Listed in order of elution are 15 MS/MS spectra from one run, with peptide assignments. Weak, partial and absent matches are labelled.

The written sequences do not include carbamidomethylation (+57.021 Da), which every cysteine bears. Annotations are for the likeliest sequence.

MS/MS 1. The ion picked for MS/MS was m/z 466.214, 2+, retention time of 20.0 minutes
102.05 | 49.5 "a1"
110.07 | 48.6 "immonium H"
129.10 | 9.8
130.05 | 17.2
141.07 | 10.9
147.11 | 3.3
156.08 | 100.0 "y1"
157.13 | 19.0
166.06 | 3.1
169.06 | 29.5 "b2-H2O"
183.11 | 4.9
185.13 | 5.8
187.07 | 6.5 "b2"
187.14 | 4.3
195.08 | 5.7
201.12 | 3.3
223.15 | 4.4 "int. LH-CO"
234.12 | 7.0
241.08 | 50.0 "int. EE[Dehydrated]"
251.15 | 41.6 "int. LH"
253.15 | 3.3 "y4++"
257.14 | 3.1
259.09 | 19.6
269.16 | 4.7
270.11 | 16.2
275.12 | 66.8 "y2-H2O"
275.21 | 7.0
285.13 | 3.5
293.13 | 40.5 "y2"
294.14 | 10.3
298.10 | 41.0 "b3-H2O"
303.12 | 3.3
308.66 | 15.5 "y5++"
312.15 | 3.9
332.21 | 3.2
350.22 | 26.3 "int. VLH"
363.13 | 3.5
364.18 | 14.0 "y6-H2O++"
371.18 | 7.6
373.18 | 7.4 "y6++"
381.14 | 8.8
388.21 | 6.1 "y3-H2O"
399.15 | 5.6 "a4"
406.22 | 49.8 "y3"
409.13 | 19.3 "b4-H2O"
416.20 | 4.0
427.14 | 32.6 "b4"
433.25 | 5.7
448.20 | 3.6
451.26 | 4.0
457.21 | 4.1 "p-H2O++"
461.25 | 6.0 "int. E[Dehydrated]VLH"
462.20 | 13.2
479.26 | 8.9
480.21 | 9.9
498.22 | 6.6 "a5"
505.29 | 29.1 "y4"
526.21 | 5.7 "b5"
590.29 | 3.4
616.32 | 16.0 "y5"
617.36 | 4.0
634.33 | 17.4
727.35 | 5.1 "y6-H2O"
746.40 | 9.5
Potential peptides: {"EGEE[Dehydrated]VLHH": 0.45, "EGE[Dehydrated]EVLHH": 0.45}

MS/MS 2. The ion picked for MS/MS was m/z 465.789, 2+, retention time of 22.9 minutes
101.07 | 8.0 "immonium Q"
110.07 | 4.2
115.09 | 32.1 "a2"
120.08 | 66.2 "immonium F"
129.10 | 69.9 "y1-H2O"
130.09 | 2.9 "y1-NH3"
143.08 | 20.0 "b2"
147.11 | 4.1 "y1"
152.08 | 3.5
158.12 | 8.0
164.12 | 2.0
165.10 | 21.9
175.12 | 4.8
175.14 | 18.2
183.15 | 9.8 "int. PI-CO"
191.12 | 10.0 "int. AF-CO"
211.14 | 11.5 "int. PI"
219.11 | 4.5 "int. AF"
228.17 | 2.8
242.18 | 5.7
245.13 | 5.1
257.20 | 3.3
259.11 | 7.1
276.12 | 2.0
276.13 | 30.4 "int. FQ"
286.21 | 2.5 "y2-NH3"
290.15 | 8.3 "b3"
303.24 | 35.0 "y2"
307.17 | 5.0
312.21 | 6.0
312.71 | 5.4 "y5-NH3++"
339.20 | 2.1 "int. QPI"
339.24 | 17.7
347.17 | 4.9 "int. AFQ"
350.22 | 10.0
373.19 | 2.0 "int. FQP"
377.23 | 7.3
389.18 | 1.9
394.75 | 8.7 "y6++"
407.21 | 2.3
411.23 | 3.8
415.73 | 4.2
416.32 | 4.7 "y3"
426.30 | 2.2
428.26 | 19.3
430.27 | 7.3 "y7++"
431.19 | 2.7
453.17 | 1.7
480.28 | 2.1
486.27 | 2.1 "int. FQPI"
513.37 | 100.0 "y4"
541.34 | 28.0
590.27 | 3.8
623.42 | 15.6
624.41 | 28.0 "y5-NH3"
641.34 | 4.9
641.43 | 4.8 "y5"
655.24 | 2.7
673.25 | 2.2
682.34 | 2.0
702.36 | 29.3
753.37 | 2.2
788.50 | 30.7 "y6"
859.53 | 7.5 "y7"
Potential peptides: {"AAFQPIK[Dimethyl]K": 0.90}
Mods: dimethylation on K7 | Theoretical neutral mass: 929.5698 Da | Explained intensity: 66% | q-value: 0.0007

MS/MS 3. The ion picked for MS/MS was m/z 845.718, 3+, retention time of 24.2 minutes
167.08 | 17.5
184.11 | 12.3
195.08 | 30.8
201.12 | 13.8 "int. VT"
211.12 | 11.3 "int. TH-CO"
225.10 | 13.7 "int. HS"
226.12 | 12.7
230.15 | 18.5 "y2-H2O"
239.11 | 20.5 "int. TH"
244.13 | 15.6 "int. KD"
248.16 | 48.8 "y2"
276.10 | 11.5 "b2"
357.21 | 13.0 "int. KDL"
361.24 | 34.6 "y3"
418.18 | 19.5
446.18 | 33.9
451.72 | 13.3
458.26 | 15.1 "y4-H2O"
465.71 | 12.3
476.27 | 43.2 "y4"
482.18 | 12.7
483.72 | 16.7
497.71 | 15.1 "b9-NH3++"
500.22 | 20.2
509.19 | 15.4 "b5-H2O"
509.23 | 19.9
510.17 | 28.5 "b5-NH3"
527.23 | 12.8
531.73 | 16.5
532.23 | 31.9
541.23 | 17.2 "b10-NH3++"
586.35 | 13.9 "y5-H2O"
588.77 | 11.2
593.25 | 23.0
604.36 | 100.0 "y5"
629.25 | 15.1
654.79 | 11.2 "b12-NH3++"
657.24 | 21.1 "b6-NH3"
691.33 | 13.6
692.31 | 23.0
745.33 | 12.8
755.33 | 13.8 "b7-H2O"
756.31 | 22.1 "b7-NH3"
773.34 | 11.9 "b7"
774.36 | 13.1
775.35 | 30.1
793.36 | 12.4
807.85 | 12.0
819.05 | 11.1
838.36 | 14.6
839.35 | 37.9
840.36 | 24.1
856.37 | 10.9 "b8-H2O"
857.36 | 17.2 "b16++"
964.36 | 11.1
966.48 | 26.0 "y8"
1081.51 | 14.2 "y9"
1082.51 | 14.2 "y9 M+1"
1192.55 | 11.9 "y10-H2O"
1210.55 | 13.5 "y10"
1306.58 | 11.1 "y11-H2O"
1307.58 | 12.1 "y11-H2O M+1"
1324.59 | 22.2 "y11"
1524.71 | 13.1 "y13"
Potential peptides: {"QM[Oxidation]GGHFVTHSLNEDGSW[Dioxidation]KDLTK": 0.85}
Mods: oxidation on M2 and dioxidation on W17 | Theoretical neutral mass: 2534.1496 Da | Explained intensity: 56% | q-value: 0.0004

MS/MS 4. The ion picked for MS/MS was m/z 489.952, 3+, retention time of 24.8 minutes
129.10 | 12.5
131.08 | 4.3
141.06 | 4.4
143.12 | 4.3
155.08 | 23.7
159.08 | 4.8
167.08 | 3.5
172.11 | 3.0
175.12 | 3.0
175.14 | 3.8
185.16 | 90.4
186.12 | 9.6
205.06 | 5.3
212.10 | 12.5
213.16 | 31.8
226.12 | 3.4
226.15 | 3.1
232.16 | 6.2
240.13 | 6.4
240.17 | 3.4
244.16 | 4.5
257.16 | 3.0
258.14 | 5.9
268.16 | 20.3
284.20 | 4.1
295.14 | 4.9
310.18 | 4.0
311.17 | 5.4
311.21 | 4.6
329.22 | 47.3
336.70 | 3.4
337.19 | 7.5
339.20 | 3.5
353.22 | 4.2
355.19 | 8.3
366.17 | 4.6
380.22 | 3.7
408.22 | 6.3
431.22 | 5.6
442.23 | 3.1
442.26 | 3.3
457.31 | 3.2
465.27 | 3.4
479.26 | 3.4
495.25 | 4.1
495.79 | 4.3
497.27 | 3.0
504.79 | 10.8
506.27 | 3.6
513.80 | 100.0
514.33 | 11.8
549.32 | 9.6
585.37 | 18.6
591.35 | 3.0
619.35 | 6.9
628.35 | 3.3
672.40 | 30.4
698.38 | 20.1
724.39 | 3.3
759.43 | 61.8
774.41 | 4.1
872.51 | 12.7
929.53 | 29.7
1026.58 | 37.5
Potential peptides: none found

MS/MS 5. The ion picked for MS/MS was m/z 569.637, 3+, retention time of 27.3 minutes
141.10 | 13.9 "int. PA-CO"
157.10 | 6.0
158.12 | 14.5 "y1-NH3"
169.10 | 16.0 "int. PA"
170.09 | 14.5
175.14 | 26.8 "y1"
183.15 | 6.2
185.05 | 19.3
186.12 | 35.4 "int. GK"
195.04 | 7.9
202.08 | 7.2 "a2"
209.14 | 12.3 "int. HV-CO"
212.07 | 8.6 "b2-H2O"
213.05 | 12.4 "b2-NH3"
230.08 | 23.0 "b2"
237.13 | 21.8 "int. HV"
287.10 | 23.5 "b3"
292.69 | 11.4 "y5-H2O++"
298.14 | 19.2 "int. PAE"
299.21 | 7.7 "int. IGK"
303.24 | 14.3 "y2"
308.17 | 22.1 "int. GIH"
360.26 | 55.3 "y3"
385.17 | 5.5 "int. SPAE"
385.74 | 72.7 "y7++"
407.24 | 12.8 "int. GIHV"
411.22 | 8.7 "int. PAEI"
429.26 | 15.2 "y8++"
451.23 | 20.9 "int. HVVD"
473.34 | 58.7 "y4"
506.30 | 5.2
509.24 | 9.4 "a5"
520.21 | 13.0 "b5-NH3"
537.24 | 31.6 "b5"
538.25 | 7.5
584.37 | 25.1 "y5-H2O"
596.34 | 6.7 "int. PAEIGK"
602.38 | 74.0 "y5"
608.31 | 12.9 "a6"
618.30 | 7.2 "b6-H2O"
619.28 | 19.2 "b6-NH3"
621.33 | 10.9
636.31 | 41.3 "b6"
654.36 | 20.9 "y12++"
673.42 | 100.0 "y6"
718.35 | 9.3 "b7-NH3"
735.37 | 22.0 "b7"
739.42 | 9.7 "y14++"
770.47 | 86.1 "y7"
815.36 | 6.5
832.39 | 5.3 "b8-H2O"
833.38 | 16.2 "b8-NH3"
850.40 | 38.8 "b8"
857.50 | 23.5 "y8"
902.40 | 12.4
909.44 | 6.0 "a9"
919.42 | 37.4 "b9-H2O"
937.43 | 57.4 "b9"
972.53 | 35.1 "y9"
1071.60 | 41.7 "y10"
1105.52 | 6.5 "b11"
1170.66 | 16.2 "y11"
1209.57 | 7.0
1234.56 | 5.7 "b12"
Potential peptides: {"DNGIHVVDSPAEIGKK[Dimethyl]": 0.90}
Mods: dimethylation on K16 | Theoretical neutral mass: 1705.8999 Da | Explained intensity: 93%

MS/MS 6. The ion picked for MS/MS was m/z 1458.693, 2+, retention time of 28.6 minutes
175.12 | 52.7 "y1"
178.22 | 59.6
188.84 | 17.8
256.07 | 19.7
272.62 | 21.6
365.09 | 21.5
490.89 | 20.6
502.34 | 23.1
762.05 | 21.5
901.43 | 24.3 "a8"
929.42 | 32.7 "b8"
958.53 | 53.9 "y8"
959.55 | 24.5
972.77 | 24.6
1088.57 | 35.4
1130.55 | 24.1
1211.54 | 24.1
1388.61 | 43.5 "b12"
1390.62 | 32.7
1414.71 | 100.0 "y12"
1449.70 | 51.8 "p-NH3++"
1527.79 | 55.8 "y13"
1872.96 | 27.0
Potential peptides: {"VGATYNWHDKTDLPTEEGKQELIDR selected as M+1": 0.50, "VGATYN[Deamidated]WHDKTDLPTEEGKQELIDR": 0.05}

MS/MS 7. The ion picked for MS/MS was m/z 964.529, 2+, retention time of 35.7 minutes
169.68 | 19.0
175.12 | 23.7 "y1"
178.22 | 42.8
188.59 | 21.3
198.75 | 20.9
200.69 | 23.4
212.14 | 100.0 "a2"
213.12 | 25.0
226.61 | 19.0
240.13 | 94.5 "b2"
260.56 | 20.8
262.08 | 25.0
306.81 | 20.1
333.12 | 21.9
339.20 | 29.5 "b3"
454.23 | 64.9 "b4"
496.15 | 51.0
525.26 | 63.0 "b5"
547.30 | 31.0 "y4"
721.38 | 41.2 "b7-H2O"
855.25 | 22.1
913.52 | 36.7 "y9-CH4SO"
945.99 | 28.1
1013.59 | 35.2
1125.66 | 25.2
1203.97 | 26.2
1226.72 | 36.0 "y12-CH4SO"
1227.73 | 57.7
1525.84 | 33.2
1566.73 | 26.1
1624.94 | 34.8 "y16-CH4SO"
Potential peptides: {"[Delta:H(2)C(2)]-NVVDAITLVSASGKPM[Oxidation]KR": 0.40}

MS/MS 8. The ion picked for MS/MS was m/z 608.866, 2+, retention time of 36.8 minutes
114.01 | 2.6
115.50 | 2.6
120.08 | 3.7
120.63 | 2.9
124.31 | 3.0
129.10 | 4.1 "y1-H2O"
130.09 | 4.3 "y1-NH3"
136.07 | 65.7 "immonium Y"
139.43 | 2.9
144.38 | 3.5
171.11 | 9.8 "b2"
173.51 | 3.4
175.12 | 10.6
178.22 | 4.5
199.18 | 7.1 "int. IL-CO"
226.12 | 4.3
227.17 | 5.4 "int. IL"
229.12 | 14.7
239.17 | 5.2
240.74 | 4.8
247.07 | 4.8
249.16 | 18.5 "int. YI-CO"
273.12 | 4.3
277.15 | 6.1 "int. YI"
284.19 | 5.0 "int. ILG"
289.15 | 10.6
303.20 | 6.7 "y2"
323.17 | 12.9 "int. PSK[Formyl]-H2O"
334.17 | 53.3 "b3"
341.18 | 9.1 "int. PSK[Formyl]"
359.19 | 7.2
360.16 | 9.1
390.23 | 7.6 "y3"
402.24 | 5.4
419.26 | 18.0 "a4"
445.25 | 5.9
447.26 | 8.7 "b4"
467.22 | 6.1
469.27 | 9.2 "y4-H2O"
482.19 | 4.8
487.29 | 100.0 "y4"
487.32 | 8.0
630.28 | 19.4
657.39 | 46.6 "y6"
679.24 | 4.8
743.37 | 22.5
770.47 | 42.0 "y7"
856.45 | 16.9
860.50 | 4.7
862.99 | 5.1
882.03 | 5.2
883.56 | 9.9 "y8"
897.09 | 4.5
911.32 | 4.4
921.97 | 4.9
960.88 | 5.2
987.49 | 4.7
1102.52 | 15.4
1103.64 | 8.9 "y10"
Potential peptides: {"IGYILGLPSK[Formyl]K": 0.90}
Mods: formylation on K10 | Theoretical neutral mass: 1215.7227 Da | Explained intensity: 64% | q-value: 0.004

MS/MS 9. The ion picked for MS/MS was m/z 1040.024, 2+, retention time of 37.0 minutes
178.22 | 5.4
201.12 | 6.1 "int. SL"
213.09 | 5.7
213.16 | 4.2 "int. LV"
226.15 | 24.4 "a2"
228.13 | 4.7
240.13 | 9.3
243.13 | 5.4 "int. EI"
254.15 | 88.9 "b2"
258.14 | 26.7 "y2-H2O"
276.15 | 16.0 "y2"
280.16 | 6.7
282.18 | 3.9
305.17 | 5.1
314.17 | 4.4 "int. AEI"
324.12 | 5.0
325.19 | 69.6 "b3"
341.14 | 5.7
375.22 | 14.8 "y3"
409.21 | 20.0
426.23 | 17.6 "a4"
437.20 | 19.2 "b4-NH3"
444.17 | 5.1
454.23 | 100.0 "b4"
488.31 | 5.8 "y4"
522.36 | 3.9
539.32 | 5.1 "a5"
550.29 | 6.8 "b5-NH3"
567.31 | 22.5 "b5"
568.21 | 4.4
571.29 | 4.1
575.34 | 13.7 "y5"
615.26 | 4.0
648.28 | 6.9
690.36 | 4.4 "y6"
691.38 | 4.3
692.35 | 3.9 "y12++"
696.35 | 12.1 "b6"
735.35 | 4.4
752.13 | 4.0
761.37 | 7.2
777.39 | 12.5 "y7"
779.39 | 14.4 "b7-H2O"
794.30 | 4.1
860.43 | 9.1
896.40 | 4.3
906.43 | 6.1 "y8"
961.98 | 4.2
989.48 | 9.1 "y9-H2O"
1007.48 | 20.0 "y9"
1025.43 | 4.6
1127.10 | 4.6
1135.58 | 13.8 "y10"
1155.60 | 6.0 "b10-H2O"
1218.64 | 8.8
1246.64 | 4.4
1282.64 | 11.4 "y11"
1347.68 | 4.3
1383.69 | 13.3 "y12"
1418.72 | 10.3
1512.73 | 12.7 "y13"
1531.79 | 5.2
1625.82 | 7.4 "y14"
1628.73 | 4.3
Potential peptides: {"[Delta:H(2)C(2)]-INAEIETFKTESDSLVEK": 0.90}
Mods: an acetaldehyde adduct on the N-terminus | Theoretical neutral mass: 2078.0419 Da | Explained intensity: 76% | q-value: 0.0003

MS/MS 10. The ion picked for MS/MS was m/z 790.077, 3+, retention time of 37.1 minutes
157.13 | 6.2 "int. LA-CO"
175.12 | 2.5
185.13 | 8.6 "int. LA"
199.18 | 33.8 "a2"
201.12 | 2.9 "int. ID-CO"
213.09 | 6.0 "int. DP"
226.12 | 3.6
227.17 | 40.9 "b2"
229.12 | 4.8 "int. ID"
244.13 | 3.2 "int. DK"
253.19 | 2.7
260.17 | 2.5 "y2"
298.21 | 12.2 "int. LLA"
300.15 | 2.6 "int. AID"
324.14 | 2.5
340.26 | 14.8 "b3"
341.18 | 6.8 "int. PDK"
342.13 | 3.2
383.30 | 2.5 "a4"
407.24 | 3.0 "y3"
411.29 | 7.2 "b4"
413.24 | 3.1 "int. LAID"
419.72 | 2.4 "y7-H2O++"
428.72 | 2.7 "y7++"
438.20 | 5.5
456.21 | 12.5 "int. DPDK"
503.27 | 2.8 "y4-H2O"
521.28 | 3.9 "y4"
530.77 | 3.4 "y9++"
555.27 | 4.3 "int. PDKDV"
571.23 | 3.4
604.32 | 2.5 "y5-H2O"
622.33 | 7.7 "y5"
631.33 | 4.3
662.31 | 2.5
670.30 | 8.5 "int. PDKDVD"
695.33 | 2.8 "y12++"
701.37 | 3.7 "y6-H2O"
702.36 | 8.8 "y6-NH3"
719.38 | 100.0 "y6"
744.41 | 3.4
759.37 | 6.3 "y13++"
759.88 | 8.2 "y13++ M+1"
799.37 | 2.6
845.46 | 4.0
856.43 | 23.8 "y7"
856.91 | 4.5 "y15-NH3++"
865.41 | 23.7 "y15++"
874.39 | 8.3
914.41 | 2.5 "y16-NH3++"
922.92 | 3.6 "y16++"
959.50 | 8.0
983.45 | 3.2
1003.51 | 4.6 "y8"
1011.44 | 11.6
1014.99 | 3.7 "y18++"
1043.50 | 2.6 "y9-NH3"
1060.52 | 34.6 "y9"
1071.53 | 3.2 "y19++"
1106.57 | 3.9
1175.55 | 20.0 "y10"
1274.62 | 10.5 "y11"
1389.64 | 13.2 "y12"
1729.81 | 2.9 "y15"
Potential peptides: {"ILLAIDPDKDVDGFHPTNFGR[Dimethyl]": 0.70}

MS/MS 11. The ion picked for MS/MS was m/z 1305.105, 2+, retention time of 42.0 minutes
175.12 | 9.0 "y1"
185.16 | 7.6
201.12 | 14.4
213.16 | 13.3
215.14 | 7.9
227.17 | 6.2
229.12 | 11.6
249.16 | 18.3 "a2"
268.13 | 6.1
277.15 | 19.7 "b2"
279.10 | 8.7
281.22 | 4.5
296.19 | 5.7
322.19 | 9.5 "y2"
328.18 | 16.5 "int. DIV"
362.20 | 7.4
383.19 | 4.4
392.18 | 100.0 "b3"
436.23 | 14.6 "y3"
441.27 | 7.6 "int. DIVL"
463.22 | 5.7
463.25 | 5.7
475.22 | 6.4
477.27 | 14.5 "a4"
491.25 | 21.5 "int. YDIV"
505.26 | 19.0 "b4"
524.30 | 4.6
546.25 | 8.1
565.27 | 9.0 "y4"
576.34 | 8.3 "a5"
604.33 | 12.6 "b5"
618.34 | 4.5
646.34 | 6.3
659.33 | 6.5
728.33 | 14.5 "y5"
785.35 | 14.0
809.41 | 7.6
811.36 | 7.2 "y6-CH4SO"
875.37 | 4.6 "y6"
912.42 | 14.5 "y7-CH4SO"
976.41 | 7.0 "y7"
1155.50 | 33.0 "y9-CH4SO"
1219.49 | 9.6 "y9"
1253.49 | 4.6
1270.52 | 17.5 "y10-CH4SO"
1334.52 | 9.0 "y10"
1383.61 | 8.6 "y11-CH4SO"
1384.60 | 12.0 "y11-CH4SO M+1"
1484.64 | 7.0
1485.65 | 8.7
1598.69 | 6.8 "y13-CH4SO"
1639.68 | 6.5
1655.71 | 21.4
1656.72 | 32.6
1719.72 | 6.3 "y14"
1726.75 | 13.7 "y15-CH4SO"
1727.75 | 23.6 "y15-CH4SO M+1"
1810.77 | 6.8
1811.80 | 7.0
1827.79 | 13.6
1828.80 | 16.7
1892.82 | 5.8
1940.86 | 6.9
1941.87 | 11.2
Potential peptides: {"LYDIVLTAGNTIDNETM[Oxidation]YENFR selected as M+1": 0.98}
Mods: oxidation on M17 | Theoretical neutral mass: 2607.2163 Da | Explained intensity: 60% | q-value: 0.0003

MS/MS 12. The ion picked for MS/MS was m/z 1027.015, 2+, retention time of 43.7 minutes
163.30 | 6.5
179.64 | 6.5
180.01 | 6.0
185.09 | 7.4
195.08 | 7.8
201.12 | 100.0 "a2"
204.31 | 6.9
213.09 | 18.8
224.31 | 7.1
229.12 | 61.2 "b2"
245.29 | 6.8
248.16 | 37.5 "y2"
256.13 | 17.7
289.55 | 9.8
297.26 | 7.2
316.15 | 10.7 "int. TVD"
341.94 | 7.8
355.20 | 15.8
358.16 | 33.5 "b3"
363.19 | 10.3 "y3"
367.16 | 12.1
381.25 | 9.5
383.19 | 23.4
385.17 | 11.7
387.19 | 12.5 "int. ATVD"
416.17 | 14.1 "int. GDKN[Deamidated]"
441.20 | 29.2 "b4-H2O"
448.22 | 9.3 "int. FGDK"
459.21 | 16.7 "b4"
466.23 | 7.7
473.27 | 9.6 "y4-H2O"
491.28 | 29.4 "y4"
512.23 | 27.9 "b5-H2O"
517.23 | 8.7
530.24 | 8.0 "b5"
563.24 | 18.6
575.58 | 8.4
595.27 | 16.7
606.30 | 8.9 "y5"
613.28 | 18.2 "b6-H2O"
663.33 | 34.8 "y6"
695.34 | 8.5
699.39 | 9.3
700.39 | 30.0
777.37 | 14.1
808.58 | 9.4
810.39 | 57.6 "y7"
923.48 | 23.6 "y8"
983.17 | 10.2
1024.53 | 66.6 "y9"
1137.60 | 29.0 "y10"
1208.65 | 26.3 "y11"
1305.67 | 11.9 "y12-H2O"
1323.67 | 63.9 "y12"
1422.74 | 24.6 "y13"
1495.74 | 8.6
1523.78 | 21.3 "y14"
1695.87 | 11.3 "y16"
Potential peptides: {"DLETATVDAITLFGDKN[Deamidated]TK": 0.99}
Mods: deamidation on N17 | Theoretical neutral mass: 2052.0263 Da | Explained intensity: 70% | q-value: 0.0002

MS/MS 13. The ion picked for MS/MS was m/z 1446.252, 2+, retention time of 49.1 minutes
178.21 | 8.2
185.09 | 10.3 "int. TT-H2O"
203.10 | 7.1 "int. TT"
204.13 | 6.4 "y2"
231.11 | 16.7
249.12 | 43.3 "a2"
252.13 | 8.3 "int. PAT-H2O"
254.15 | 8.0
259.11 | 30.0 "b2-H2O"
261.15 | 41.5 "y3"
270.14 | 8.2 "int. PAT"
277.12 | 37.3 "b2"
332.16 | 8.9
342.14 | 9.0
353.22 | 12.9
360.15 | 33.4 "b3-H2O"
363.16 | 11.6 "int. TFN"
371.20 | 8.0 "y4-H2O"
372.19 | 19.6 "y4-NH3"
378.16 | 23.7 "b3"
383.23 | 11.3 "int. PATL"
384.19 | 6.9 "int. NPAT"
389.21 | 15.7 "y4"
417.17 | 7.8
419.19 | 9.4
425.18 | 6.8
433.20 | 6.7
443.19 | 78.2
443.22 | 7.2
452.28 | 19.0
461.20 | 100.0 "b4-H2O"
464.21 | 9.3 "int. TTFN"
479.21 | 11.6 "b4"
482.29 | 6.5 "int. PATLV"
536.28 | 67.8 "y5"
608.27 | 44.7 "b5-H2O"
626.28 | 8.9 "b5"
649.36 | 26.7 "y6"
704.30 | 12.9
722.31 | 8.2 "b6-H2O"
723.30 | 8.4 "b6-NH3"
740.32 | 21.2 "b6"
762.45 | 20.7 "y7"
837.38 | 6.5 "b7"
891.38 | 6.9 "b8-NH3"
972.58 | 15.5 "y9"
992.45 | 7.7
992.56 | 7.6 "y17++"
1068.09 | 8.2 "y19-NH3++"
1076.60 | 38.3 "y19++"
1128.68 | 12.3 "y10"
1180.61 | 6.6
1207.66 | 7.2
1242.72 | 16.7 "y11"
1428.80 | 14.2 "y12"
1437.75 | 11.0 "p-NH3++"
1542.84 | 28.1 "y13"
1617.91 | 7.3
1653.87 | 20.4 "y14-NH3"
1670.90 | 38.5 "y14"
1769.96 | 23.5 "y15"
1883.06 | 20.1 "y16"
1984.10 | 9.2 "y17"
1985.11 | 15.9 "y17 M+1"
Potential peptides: {"[Acetyl]-AYTTFNPATLVQNWNRPILIFQGGK": 0.90}
Mods: acetylation on the N-terminus | Theoretical neutral mass: 2890.5130 Da | Explained intensity: 80% | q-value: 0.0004

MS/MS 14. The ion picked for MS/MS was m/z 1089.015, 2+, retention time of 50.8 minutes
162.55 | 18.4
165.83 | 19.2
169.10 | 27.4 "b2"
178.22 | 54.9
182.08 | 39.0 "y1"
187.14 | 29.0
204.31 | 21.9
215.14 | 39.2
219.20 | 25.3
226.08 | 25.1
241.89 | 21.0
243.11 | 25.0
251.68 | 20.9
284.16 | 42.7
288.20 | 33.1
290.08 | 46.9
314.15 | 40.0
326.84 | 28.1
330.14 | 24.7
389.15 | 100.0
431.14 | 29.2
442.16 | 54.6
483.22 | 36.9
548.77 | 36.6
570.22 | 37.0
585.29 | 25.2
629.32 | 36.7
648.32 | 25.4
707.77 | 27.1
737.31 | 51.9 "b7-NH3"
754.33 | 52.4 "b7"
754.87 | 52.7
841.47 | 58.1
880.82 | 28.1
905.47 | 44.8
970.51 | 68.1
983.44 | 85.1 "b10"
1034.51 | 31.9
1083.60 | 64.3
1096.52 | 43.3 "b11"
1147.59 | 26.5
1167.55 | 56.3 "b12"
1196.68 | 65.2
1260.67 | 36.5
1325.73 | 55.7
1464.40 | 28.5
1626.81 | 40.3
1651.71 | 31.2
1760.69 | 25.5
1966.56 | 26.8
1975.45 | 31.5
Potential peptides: {"APN[Deamidated]NDQLASALAQNVSTLADY": 0.45, "APNN[Deamidated]DQLASALAQNVSTLADY": 0.40}

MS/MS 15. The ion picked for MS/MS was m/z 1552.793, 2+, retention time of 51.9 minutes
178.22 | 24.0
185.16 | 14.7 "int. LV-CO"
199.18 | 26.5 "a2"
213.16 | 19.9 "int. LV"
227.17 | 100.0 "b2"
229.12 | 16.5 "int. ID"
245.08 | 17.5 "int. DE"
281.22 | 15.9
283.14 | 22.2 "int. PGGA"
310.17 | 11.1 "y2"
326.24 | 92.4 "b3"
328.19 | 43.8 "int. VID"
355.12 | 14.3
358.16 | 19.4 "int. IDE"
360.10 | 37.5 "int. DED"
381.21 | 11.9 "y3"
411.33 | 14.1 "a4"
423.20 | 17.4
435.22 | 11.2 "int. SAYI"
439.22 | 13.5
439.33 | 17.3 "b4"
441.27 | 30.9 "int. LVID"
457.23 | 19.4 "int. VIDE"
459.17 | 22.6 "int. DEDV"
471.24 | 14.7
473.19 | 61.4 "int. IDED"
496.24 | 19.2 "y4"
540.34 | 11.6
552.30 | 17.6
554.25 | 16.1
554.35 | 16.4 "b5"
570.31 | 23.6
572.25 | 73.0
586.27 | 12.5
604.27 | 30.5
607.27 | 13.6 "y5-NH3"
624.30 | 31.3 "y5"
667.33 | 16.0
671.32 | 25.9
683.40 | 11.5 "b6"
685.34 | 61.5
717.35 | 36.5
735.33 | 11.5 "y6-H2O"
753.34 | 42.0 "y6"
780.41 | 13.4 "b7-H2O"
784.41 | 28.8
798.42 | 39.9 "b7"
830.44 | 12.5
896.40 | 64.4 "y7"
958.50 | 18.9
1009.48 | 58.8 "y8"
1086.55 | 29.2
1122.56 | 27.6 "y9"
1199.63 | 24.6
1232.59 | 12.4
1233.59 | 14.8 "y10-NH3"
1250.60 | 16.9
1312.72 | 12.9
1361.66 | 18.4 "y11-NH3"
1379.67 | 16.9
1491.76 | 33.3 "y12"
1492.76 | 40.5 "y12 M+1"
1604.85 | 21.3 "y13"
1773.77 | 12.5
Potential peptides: {"LLVIDEDVPGGASAYILQQILE[Methyl]EQDAYK": 0.90}
Mods: methylation on E22 | Theoretical neutral mass: 3103.5965 Da | Explained intensity: 64% | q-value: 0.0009

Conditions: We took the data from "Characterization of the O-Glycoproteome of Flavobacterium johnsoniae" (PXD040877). Sample species: Flavobacterium johnsoniae UW101. Recorded for this sample: strain: UW101; material: soluble fraction; extract: SDS-PAGE gel bands, trypsin digest. Enzyme: trypsin. These spectra were measured on Orbitrap Fusion Lumos.